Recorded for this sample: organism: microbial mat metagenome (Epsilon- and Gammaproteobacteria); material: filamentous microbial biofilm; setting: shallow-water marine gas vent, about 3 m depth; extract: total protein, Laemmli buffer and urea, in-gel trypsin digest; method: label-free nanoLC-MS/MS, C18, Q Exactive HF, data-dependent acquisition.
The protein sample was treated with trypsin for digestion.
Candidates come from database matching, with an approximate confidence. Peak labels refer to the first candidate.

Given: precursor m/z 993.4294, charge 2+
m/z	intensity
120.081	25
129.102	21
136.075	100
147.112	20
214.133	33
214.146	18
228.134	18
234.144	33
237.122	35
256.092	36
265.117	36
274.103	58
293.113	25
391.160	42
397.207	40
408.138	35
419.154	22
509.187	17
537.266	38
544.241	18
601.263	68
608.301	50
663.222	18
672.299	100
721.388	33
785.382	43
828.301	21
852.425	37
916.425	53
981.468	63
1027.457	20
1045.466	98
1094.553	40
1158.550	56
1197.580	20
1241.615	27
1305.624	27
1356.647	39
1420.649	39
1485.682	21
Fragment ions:
  120.08 Imm-F
  129.10 y1-H2O
  136.08 Imm-Y
  147.11 y1
  234.14 y2
  237.12 int(TY-CO)
  256.09 b3-H2O
  265.12 int(TY)
  274.10 b3
  293.11 int(YE)
  397.21 y3
  408.14 int(YED)
  419.15 b4-H2O
  509.19 int(DTYE)
  663.22 b6-H2O
  672.30 y6
  785.38 y7
  828.30 b7
  916.43 y8
  1027.46 y9-H2O
  1045.47 y9
  1158.55 y10
  1305.62 y11
  1420.65 y12
Possible sequences:
  GDTYEDFIEMISGMYSK (99%)
Calculated mass: 1984.8434 Da | Precursor mass error: +0.4 ppm | Intensity explained: 63% | Cleavages seen: 11 of 16 | Stretches of unproven order: G1-T3, Y4-E5, S12-M14